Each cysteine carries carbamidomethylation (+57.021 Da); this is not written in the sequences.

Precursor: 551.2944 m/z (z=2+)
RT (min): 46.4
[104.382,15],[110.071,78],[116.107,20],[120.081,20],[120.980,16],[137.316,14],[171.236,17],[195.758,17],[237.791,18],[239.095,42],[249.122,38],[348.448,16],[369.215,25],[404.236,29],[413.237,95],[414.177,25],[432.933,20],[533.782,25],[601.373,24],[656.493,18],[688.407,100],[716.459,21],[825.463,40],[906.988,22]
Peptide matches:
1) FEHSAK(gg)LR - very likely, 90%
Chemical formula: C48H76N16O14 | Calculated monoisotopic mass: 1100.5727 Da | Mass error: +1.4 ppm | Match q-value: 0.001 | Organism: Homo sapiens | Observed mass: 1100.574 Da
Peak annotations: imm. H (110.071); imm. F (120.081); a2 (249.122); y6-H2O++ (404.236); y6++ (413.237); b3 (414.177); y4 (601.373); y5 (688.407); y6 (825.463)

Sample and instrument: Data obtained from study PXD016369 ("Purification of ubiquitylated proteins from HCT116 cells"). Sample origin: Homo sapiens. The sample: strain: HCT116; material: cells; health: colon carcinoma; treatment: untreated; dose: 0 M; time: 0 min; extract: di-Gly peptide enrichment of TUBE-captured ubiquitylated proteins. For digestion, trypsin was used. Acquisition was done on Q Exactive.